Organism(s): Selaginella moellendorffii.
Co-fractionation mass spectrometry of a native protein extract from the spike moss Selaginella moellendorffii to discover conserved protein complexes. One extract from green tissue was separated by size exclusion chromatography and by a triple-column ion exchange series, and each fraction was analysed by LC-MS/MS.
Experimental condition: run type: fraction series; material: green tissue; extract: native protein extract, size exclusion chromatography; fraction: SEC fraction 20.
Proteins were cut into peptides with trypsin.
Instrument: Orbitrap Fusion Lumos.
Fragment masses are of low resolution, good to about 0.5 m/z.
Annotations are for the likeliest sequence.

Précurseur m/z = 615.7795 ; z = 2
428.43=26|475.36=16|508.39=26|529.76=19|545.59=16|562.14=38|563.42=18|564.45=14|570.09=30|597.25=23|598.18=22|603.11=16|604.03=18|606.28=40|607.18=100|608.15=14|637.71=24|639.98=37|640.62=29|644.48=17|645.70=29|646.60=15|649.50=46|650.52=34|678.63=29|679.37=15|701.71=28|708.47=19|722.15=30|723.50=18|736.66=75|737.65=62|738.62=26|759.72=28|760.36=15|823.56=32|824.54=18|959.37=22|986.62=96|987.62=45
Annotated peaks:
508.39 y4
607.18 p-H2O^2
708.47 y6
723.50 b6
823.56 y7
824.54 y7+i
986.62 y8
987.62 y8+i
Hits:
  MLYDTVSDMR: secure, 99%
Modified residues: none; Calculated monoisotopic mass: 1229.5420 Da; Error: +2.0 ppm; Share of listed intensity explained: 29%; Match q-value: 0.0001; Source protein: 3-beta hydroxysteroid dehydrogenase/isomerase domain-containing protein (SELMODRAFT_227661, D8R4V2); Protein positions: 307-316; Protein's organism: Selaginella moellendorffii; Residues the ladder does not order: M1-L2, T5-V6, S7-R10